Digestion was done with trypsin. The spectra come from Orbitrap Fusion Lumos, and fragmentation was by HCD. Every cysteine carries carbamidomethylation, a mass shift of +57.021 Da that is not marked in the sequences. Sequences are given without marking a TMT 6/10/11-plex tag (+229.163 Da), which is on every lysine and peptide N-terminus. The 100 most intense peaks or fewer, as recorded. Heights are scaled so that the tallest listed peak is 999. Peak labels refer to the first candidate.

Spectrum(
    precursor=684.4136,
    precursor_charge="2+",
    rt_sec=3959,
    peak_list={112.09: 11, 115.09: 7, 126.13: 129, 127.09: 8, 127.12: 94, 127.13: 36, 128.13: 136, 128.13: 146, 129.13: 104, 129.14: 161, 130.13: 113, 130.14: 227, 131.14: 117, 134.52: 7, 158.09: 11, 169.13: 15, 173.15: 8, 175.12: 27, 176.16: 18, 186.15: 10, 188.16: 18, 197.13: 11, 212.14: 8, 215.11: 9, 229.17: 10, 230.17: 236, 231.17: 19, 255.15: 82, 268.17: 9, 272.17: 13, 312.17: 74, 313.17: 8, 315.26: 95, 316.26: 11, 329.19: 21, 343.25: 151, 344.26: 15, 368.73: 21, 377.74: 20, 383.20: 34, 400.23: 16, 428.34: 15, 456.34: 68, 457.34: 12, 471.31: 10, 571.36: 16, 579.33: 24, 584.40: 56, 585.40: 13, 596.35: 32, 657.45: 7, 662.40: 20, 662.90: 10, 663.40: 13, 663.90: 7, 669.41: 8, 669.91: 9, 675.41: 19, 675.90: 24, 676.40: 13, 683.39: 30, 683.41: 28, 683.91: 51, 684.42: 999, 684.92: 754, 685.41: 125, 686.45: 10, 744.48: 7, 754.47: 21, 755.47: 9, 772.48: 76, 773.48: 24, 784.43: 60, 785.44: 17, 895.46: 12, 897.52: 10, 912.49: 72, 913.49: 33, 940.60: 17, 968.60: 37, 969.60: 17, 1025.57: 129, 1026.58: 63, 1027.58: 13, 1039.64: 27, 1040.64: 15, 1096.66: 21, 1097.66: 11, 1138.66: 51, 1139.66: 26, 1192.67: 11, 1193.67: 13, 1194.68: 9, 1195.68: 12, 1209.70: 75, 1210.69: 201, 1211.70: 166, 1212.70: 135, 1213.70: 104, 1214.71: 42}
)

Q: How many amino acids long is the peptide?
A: Residue count: 11.

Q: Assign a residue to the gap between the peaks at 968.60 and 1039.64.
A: The separation is 71.04, consistent with alanine (A) at residue mass 71.04.

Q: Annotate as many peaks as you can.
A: {"175.12": "y1 +R", "272.17": "y2 +P", "329.19": "y3 +G", "400.23": "y4 +A", "596.35": "y6 +PV", "784.43": "y8 +TS", "912.49": "y9 +Q", "1025.57": "y10 +L", "343.25": "b1 +L", "456.34": "b2 +L", "584.40": "b3 +Q", "772.48": "b5 +TS", "968.60": "b7 +PV", "1039.64": "b8 +A", "1096.66": "b9 +G", "158.09": "y1-NH3", "255.15": "y2-NH3", "312.17": "y3-NH3", "383.20": "y4-NH3", "579.33": "y6-NH3", "895.46": "y9-NH3", "754.47": "b5-H2O", "315.26": "a1", "428.34": "a2", "744.48": "a5", "940.60": "a7", "675.41": "parent-H2O(2+)", "675.90": "parent-NH3(2+)", "684.42": "parent(2+)", "169.13": "int. PV-CO", "197.13": "int. PV", "268.17": "int. PVA", "112.09": "imm R-NH3", "230.17": "intact tag", "126.13": "reporter", "127.12": "reporter", "127.13": "reporter", "128.13": "reporter", "128.13": "reporter", "129.13": "reporter", "129.14": "reporter", "130.13": "reporter", "130.14": "reporter", "131.14": "reporter", "231.17": "intact tag M+1", "313.17": "y3-NH3 M+1", "316.26": "a1 M+1", "344.26": "b1 M+1", "457.34": "b2 M+1", "585.40": "b3 M+1", "676.40": "parent-NH3(2+) M+1", "684.92": "parent(2+) M+1", "685.41": "parent(2+) M+2", "755.47": "b5-H2O M+1", "773.48": "b5 M+1", "785.44": "y8 M+1", "913.49": "y9 M+1", "969.60": "b7 M+1", "1026.58": "y10 M+1", "1027.58": "y10 M+2", "1040.64": "b8 M+1", "1097.66": "b9 M+1"}

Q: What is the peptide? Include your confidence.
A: LLQTSPVAGPR, probability 99%

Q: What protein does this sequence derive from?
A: DUF3370 domain-containing protein (Synpcc7942_1604, Q31MT5), residues 228 to 238; number of other genes with the same peptide: 1.